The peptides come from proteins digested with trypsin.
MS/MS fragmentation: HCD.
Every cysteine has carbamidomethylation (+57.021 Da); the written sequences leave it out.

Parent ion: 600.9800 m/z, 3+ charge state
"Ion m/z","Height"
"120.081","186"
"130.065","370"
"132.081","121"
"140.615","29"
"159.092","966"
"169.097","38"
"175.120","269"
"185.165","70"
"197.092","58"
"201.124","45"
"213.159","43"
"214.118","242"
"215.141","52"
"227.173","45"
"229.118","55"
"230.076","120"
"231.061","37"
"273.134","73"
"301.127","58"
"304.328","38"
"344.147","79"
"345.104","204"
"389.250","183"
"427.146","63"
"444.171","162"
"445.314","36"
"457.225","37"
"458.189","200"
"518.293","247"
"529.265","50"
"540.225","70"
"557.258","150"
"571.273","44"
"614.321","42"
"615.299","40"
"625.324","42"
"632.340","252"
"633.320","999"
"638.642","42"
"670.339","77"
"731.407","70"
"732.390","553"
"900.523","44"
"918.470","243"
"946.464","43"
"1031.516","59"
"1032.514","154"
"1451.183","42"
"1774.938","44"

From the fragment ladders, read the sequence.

In neutral form, the 3+ precursor at m/z 600.9800 has a mass of 1799.918 Da.

y series | from C-terminus | start H2O + H+ (19.018):
y1 175.120: +156.102 = R
y3 389.250: +214.130 = a gap that could be L/I + T
y4 518.293: +129.043 = E
y5 633.320: +115.027 = a gap consistent with D
y6 732.390: +99.070 = V
y7 918.470: +186.080 = W
y8 1032.514: +114.044 = N
Step from the final y ion to the whole peptide (MH+): 768.41 = a gap of unknown composition

b series read N-terminus first; origin at a proton (1.007):
b2 214.118: +213.111 = a gap that could be G + R, or N + V
b4 444.171: +230.053 = a gap consistent with D + D
b5 557.258: +113.087 = L/I
b6 670.339: +113.081 = L/I

Joining the ladders at b 670.339 and y 1032.514: 99.08 = V

What the steps support is <213.111><230.053>LLVNWV<115.027>E<214.130>R; they leave the rest open. L = Leu or Ile.

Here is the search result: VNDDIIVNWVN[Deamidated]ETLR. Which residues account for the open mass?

213.111 = VN (calculated 213.111)
230.053 = DD (calculated 230.054)
115.027 = N[Deamidated] (calculated 115.027)
214.130 = TL (calculated 214.132)
Total: 1799.905 Da calculated, 1799.918 Da from the precursor.

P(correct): 90%
Labelled peaks:
y5: 633.320
immonium W: 159.092
y6: 732.390
y1: 175.120
y4: 518.293
y7: 918.470
b2: 214.118
int(NDD): 345.104
int(NDDI): 458.189
y3: 389.250
b4: 444.171
y8: 1032.514
b5: 557.258
int(ND): 230.076
int(DDI): 344.147
b6: 670.339
int(NW-CO): 273.134
b5-NH3: 540.225
int(IV-CO): 185.165
b4-NH3: 427.146
b2-NH3: 197.092
int(NW): 301.127
int(DI): 229.118
a5: 529.265
int(II): 227.173
int(DI-CO): 201.124
int(IV): 213.159
y10-NH3^2: 614.321
y5-H2O: 615.299
int(DD): 231.061